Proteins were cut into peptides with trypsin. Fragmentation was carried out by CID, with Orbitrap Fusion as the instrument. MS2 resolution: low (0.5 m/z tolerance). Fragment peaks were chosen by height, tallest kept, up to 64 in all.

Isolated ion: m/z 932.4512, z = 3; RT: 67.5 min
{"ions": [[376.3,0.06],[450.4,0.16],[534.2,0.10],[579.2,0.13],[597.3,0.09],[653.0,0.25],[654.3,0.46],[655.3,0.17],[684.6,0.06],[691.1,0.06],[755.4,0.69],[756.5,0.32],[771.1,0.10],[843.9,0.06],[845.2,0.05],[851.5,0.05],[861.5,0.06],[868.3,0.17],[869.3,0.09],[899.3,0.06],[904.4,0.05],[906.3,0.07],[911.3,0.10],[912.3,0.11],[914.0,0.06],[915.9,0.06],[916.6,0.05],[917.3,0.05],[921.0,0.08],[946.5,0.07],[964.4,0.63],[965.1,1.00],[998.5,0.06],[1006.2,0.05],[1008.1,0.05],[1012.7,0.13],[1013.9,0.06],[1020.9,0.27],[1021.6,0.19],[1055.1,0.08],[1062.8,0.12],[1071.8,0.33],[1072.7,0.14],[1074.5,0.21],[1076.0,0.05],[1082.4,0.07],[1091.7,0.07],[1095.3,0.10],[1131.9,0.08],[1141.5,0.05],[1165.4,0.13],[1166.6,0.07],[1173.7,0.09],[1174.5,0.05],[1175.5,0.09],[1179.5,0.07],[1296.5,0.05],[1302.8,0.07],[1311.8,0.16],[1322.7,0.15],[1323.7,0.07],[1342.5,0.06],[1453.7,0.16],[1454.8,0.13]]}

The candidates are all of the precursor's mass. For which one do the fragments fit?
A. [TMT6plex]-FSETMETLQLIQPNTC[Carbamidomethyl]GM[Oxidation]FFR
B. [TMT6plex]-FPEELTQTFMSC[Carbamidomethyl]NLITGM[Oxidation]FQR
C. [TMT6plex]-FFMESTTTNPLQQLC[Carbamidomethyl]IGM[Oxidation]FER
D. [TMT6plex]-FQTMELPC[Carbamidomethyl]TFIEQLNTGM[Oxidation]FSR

B fits best.

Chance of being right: 99%
Assignments:
- 450.4: y3
- 597.3: y4
- 654.3: y5
- 755.4: y6
- 868.3: y7
- 1342.5: y11
- 861.5: y14^2
- 946.5: b6
- 1074.5: b7
- 1175.5: b8
- 1322.7: b9
- 1453.7: b10
- 771.1: b11^2
- 964.4: b14^2
- 1020.9: b15^2
- 1071.8: b16^2
- 1173.7: b18^2
- 579.2: y4-18
- 916.6: y15-18^2
- 655.3: y5 isotope
- 756.5: y6 isotope
- 869.3: y7 isotope
- 1323.7: b9 isotope
- 1454.8: b10 isotope